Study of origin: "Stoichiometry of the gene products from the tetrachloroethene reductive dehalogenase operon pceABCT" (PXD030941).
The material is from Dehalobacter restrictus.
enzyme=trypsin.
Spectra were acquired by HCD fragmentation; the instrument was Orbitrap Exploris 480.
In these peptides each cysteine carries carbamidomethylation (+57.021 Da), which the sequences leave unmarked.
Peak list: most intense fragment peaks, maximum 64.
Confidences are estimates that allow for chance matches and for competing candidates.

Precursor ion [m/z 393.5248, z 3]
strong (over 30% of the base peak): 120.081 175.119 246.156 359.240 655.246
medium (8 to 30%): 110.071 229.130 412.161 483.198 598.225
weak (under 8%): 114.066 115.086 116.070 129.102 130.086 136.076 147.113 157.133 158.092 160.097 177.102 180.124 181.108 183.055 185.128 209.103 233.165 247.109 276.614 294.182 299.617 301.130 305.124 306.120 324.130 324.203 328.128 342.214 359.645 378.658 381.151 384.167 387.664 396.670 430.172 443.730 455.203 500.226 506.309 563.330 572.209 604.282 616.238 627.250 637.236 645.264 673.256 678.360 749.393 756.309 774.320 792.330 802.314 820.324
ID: EYHADGFLAR (prob. 99%)
Mods: none; Formula: C53H75N15O16; Calculated mass: 1177.5516 Da; Observed mass: 1177.553 Da
Marked peaks:
ion	m/z
F immonium	120.081
y3	359.240
y2	246.156
y1	175.119
b6-H2O	655.246
b3-H2O	412.161
b5-H2O	598.225
H immonium	110.071
y2-NH3	229.130
b4-H2O	483.198
y1-NH3	158.092
b6	673.256
y4	506.309
y3++	180.124
b3	430.172
y5	563.330
HADG internal	381.151
HA internal	209.103
LA-CO internal	157.133
YH internal	301.130
y7	749.393
y3-NH3	342.214
LA internal	185.128
y8++	443.730
HAD internal	324.130
b5-H2O++	299.617
Y immonium	136.076
a6	645.264
b7-H2O	802.314
b7	820.324
a7	792.330
b6-H2O++	328.128
y6	678.360
HA-CO internal	181.108
b5	616.238